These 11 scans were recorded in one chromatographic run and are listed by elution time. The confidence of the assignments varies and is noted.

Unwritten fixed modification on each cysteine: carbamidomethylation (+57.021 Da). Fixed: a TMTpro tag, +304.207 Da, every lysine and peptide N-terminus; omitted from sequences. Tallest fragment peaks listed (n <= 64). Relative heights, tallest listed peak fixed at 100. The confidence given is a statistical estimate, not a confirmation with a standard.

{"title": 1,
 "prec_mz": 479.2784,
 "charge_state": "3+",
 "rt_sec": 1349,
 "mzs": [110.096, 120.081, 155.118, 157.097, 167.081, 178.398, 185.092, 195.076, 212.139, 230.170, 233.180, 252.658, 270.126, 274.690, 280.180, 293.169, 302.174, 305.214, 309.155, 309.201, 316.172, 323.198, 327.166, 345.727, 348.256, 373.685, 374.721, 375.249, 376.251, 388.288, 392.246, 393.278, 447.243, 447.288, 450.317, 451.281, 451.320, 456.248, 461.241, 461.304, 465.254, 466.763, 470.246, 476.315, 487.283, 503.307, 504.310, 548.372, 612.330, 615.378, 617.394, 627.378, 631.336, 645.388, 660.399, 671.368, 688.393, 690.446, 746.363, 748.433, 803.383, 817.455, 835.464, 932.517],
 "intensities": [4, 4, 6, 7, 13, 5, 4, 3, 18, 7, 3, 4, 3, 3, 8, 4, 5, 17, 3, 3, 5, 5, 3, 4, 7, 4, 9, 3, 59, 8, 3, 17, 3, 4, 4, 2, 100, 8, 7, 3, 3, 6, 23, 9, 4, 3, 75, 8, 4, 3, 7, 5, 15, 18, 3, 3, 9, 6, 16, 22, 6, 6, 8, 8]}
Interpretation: AQPSMS[-18.0106]PK [90%]
Peak assignments:
y1 451.320
b2 504.310
b1 376.251
y4 748.433
cleaved tag 305.214
int(S[-18.0106]P) 167.081
y4^2 374.721
a2 476.315
b4 688.393
y2 548.372
y5 835.464
y6 932.517
y3 617.394
a1 348.256
int(PS-CO) 157.097
y5-H2O 817.455
y6^2 466.763
b2-NH3 487.283
int(PS) 185.092
y2^2 274.690
a4 660.399
y3^2 309.201
b4-NH3 671.368

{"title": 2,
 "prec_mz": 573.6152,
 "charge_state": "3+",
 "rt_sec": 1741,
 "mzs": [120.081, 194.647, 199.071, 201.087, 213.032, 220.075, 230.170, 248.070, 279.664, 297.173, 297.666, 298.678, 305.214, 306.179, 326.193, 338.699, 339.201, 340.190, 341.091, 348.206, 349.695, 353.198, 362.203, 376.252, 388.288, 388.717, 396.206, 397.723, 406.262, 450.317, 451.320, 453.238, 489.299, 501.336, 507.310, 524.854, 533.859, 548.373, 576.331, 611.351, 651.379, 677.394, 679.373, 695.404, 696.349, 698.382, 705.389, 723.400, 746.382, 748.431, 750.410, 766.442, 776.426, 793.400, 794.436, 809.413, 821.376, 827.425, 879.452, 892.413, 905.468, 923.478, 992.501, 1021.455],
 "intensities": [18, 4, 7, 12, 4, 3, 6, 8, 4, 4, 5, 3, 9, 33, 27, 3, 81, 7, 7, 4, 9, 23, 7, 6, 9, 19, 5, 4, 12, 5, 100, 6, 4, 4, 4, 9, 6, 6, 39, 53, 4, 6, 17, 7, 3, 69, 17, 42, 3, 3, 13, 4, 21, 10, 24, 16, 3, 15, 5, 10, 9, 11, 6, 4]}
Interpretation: TTS[+79.9663]FAESCK [95%]
Peak assignments:
y1 451.320
y3 698.382
y2 611.351
b4-H3PO4 723.400
b3-H3PO4 576.331
y2^2 306.179
b5-H3PO4 794.436
imm. F 120.081
y4-H2O 809.413
y4 827.425
b1 406.262
int(AE) 201.087
b6-H3PO4 923.478
b5 892.413
cleaved tag 305.214
y3^2 349.695
int(SC) 248.070
y2-NH3^2 297.666
b2-H2O 489.299
b2 507.310
b6 1021.455
int(SC-CO) 220.075
b4 821.376

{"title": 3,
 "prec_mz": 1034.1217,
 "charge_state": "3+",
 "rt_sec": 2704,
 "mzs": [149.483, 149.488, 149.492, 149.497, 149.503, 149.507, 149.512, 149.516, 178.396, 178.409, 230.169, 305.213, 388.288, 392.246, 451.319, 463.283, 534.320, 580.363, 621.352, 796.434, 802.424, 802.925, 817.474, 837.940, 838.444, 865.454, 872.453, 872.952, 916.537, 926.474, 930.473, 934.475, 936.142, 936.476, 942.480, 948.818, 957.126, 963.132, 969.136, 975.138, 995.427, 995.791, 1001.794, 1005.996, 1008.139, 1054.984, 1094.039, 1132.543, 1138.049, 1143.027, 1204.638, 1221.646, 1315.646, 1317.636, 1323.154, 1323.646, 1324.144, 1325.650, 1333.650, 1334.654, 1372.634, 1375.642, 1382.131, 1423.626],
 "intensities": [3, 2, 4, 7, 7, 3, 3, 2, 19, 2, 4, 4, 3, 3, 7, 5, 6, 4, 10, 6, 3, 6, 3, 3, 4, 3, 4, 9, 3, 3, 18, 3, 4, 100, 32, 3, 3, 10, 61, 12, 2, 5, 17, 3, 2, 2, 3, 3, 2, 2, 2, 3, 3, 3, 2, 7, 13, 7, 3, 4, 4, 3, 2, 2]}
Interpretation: SAASPVVSSMPERAS[+79.9663]ES[+79.9663]S[+79.9663]SEEK [85%]
Peak assignments:
b4 621.352
b15-H3PO4^2 M+1 872.952
y1 451.319
y4 796.434
b13^2 M+1 802.925
b3 534.320
b2 463.283
b15-H3PO4^2 872.453
y2 580.363
b14^2 M+1 838.444
cleaved tag 305.213
b13^2 802.424
b6 817.474
b1 392.246
b14^2 837.940
b10 1221.646
y5-H3PO4 865.454
b7 916.537

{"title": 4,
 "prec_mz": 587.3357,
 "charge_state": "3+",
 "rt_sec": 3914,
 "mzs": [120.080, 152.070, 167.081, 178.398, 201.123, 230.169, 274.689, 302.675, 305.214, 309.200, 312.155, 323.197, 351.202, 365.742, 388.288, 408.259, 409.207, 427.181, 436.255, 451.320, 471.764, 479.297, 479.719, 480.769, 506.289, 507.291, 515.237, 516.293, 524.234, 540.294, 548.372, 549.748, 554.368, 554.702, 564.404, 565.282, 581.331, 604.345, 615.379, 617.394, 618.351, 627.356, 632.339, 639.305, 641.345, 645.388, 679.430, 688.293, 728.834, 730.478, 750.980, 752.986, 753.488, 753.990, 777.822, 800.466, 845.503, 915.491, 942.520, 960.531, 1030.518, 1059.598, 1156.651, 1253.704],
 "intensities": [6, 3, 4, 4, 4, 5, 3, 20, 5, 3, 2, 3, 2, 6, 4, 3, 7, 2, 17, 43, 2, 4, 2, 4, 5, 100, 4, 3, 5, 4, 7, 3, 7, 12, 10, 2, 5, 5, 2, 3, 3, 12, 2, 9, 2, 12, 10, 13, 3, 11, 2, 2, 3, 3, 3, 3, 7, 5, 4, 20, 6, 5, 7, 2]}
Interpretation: MAPPVDDLS[-18.0106]PK [90%]
Peak assignments:
b2 507.291
y1 451.320
y6 960.531
b1 436.255
y9^2 627.356
y4 730.478
int(PPVD) 409.207
y5 845.503
y2 548.372
y8 1156.651
b7 1030.518
y4^2 365.742
cleaved tag 305.214
int(PPVDD) 524.234
parent-H2O^3 581.331
b3 604.345
y7 1059.598
b6 915.491
y6^2 480.769
y6-H2O 942.520
int(S[-18.0106]P) 167.081
a2 479.297
y3^2 309.200
y3 617.394
y2^2 274.689
y9-H2O^2 618.351
b5 800.466
a1 408.259
y9 1253.704
int(PVDD) 427.181
int(PVD) 312.155
y6-H2O^2 471.764

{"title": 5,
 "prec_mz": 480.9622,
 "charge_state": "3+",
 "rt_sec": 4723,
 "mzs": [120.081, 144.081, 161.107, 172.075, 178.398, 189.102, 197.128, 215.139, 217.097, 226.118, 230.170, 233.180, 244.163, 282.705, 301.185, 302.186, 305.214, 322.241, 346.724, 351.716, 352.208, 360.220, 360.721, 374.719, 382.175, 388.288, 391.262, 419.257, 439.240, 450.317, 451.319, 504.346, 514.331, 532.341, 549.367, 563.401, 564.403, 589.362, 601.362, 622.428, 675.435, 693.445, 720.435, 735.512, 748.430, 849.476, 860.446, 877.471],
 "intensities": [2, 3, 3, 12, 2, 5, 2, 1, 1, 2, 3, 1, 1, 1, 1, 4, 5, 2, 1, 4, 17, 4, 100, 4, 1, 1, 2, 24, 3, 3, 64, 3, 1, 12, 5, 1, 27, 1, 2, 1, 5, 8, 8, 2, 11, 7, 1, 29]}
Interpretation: NLS[-18.0106]FEIK [90%]
Peak assignments:
y1 451.319
b5 877.471
y2 564.403
b1 419.257
b2 532.341
b4 748.430
a4 720.435
y3 693.445
a5 849.476
y3-H2O 675.435
int(S[-18.0106]F-CO) 189.102
cleaved tag 305.214
a2 504.346
a1 391.262
imm. F 120.081
b3 601.362
b2-H2O 514.331
b5-NH3 860.446
y2^2 282.705
int(S[-18.0106]F) 217.097

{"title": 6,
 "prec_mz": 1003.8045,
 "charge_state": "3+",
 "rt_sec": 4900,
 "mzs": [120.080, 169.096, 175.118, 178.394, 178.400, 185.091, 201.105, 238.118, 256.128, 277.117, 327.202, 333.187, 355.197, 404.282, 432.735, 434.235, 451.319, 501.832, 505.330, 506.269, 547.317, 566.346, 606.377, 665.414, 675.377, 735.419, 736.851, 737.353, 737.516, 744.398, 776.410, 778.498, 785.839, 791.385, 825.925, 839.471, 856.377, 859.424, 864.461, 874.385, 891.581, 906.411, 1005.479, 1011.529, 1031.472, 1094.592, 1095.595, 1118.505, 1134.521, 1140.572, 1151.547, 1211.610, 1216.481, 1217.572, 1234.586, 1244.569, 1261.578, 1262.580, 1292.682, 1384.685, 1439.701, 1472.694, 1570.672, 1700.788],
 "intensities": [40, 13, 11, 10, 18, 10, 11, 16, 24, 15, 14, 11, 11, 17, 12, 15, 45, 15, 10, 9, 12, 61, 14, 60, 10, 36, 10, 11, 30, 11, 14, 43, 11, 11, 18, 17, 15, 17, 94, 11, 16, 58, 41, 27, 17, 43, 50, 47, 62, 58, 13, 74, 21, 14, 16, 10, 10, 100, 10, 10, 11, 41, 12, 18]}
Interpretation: VTTEEFEAPMPSAVSGDDS[+79.9663]QLTASR [90%]
Peak assignments:
b5 864.461
b8 1211.610
b7 1140.572
y11-H3PO4 1118.505
y15-H3PO4 1472.694
imm. F 120.080
b4 735.419
b6 1011.529
int(PSA) 256.128
y11 1216.481
y17-H3PO4 1700.788
b1 404.282
y10-H3PO4 1031.472
y8-H3PO4 859.424
int(PSA-H2O) 238.118
y4 434.235
int(EF) 277.117
b3 606.377
y12-H3PO4 1217.572
int(AP) 169.096
y5 547.317
y15 1570.672
int(PSAV) 355.197
y15^2 785.839
y1 175.118
y3 333.187
y15-H3PO4^2 M+1 737.353
y7-H3PO4 744.398
b10 1439.701
int(PS) 185.091
y15-H3PO4^2 736.851
y6 675.377
b2 505.330

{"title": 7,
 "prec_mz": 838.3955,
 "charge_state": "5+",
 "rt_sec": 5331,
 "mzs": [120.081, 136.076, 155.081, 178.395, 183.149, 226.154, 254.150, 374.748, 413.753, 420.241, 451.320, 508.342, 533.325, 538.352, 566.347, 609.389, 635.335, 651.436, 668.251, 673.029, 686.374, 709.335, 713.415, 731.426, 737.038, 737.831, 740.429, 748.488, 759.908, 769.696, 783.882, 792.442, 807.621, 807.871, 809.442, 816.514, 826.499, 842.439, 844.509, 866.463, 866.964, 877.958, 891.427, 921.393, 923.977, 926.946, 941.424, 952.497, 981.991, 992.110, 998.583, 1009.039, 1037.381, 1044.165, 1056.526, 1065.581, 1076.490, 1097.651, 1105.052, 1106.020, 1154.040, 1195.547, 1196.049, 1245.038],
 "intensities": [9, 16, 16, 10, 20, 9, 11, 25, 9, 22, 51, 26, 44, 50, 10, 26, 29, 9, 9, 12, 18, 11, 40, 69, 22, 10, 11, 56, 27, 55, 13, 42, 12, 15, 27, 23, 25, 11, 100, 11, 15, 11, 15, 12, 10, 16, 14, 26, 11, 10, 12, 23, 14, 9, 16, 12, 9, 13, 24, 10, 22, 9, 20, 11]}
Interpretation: DLPTIPGVTS[+79.9663]PSSDEPPMEASQSHLRNS[+79.9663]PEDK via the M+1 peak [55%]; DLPTIPGVTSPSS[+79.9663]DEPPMEASQSHLRNS[+79.9663]PEDK via the M+1 peak [10%]; DLPTIPGVTSPS[+79.9663]SDEPPMEASQSHLRNS[+79.9663]PEDK via the M+1 peak [10%]; DLPTIPGVTS[+79.9663]PSSDEPPMEASQS[+79.9663]HLRNSPEDK via the M+1 peak [5%]
These differ only in where the modification sits.
Peak assignments under the best match:
b5 844.509
b4 731.426
y17^3 769.696
y1 451.320
b2 533.325
y4 792.442
b4-H2O 713.415
b5-H2O 826.499
y17-H3PO4^2 1105.052
a5 816.514
b1 420.241
y17^2 1154.040
y16-H3PO4^2 1056.526
int(PG) 155.081
y13^2 926.946
y12^2 891.427
y22^3 941.424
y10^2 783.882
b8 1097.651
b7 998.583
y12-H3PO4^2 842.439
y13-H3PO4^2 877.958
int(PGV) 254.150
y2 566.347

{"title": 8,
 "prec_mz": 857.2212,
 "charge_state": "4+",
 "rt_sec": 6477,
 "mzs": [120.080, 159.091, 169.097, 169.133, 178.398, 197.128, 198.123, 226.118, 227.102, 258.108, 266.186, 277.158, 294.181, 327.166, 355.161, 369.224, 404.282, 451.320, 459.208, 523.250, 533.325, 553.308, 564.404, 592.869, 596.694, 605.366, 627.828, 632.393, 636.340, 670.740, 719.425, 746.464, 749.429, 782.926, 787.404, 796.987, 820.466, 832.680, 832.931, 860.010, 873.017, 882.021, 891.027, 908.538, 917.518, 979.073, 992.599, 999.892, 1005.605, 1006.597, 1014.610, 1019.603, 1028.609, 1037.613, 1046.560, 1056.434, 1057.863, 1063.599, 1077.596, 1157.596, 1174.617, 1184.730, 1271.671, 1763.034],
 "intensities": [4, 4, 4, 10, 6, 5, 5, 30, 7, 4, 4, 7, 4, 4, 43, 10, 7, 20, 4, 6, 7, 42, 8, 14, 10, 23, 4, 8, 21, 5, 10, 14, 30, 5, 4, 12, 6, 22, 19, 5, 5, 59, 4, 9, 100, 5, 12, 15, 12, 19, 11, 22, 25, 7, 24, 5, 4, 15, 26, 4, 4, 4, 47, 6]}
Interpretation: VEVSPVLRPPITTS[+79.9663]PPVPQEPAPVPSPPR via the M+1 peak [90%]; VEVSPVLRPPITT[+79.9663]SPPVPQEPAPVPSPPR via the M+1 peak [5%]
These differ only in where the modification sits.
Peak assignments under the best match:
y9 917.518
b14-H3PO4^2 882.021
y12 1271.671
int(PQE) 355.161
y5 553.308
int(PQ) 226.118
y7 749.429
b17^2 1077.596
b17-H3PO4^2 1028.609
y10 1046.560
y12^2 636.340
b11^2 746.464
b8^2 592.869
b12^2 796.987
y3 369.224
int(PV-CO) 169.133
b4 719.425
b3 632.393
int(EP) 227.102
b2 533.325
b1 404.282
y5^2 277.158
y8 820.466
int(PQEPA) 523.250
b14-H3PO4 1763.034
int(PV) 197.128
int(PQ-CO) 198.123
y15^2 782.926
b16-H3PO4^2 979.073
b8 1184.730
int(PPV) 294.181
int(QE) 258.108
int(PA) 169.097
y12-NH3^2 627.828
y11-NH3 1157.596
y11 1174.617

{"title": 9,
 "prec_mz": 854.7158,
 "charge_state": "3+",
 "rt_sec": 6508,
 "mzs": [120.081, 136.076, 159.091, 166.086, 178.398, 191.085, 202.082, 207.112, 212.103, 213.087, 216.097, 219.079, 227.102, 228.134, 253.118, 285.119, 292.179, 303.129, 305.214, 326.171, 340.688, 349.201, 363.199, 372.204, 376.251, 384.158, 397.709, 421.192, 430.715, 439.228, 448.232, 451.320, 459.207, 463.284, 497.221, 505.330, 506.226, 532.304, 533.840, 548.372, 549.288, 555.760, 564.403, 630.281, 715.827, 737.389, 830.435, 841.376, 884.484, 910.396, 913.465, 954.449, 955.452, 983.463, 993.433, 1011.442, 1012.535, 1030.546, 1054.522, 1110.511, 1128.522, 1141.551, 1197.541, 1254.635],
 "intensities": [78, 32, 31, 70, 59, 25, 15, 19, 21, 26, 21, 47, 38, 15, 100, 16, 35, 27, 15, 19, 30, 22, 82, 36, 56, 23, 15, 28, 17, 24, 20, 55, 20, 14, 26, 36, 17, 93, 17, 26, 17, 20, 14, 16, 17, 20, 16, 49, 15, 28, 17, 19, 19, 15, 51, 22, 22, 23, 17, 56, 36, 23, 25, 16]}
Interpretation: ASS[+79.9663]PNSTVSNTSTEGFGGIMSF [90%]
Peak assignments:
y2 253.118
b3-H3PO4 532.304
imm. F 120.081
y1 166.086
b1 376.251
b8-H2O 1110.511
b5 841.376
b8 1128.522
b6-H2O 910.396
int(NST) 303.129
b9-H2O 1197.541
b8-H3PO4 1030.546
y3 384.158
b7-H2O 1011.442
b3 630.281
int(NST-H2O) 285.119
b6-H3PO4 830.435
int(GGI) 228.134
cleaved tag 305.214
b2 463.284

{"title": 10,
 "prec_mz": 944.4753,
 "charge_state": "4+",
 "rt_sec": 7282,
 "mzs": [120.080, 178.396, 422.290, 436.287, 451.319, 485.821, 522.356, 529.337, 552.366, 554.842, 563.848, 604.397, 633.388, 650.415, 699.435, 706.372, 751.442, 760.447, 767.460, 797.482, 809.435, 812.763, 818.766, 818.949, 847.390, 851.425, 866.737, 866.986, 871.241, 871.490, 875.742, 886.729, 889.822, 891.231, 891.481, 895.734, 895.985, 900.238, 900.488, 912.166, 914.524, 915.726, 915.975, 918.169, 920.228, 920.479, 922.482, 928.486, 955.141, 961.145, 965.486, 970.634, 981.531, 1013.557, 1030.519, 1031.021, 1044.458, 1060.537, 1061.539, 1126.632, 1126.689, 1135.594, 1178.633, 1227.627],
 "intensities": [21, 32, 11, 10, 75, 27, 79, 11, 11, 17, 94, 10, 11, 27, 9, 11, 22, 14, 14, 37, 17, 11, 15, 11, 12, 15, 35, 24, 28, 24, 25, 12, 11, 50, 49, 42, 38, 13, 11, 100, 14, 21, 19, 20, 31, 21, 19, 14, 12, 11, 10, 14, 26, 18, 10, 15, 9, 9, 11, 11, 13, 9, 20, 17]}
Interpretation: no peptide assigned

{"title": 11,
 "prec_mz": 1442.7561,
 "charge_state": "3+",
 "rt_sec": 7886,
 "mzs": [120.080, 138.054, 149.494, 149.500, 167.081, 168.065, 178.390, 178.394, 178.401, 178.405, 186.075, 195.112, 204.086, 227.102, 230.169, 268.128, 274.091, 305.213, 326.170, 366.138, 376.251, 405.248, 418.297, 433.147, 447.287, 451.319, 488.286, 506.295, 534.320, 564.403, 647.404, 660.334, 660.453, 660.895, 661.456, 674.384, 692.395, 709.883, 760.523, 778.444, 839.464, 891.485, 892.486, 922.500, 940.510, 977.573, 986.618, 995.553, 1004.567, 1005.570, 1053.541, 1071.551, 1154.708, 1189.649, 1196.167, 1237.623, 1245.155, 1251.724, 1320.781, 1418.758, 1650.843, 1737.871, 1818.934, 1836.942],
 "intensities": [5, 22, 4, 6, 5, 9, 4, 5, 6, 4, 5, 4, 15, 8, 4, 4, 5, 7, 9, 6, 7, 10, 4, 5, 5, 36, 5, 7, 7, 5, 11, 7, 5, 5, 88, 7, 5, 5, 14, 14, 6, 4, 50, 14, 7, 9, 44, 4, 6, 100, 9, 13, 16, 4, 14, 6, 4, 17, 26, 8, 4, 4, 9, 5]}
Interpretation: AASLMNIPSTSSWSVPPPLTSVFTMPS[+79.9663]PAPEVPLK via the M+1 peak [99%]
Peak assignments:
b7 1005.570
y3 661.456
b6 892.486
y6 986.618
y1 451.319
y10-H3PO4 1320.781
y8 1154.708
b5 778.444
y4 760.523
y20-H3PO4^2 1196.167
b4 647.404
int(PPPL) 405.248
a7 977.573
int(PEV) 326.170
b15-H2O 1818.934
int(PE) 227.102
y10 1418.758
int(PPPLT) 506.295
b3 534.320
b1 376.251
cleaved tag 305.213
int(PS[+79.9663]PA) 433.147
imm. F 120.080
b2 447.287
y10^2 709.883
b15 1836.942
y10-H3PO4^2 660.895
y2 564.403
y20^2 1245.155
b14 1737.871
b9 1189.649
int(PP) 195.112
b13 1650.843

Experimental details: organism=Homo sapiens. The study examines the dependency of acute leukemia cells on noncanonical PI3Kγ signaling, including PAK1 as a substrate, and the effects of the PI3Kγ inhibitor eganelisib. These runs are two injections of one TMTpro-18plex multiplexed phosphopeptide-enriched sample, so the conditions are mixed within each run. Conditions of this sample: extract: phosphopeptide enrichment (Fe-NTA). Enzyme: trypsin. Instrument and fragmentation method: Orbitrap Fusion Lumos, HCD.